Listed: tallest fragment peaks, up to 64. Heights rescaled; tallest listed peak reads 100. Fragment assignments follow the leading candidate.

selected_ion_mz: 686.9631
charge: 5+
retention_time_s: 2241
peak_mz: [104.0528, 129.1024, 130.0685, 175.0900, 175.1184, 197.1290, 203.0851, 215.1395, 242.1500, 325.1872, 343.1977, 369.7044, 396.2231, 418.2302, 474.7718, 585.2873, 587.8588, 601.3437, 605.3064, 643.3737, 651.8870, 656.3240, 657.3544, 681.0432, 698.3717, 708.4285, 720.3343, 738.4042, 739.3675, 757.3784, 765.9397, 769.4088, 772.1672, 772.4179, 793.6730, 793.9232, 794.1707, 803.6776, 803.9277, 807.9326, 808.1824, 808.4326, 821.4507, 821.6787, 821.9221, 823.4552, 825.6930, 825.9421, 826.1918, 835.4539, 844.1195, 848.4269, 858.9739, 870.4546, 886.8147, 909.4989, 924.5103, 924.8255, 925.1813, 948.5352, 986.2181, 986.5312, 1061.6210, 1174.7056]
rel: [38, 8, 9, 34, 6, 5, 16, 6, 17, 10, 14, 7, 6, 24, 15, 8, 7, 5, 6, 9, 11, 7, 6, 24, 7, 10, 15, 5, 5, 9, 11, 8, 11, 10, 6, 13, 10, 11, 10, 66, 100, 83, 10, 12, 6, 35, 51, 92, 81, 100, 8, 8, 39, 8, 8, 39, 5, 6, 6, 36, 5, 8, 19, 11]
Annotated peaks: 175.1184 y1; 605.3064 y5; 720.3343 y6; 848.4269 y7; 681.0432 y17+++; 844.1195 y21+++; 886.8147 y22+++; 924.5103 y23+++; 986.2181 y25+++; 203.0851 b2; 175.0900 a2; 104.0528 immonium M
Interpretation: MAGSGANALKFINDLHDRVKPSFLKDMEAVR
Posterior probability: 90%
PTMs: none | Precursor error: +4.1 ppm | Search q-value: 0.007 | Protein match: oligopeptidase A (Amuc_2167, B2UPU6) | Species: Akkermansia muciniphila | Stretches of unproven order: M1-A2, G3-A6, N7-A8, F11-D14, L15-L24, M27-V30

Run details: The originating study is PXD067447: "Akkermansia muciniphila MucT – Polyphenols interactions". Sample organism: Akkermansia muciniphila ATCC BAA-835. The proteins had been digested by trypsin. Spectra from Orbitrap Exploris 480, fragmentation method HCD.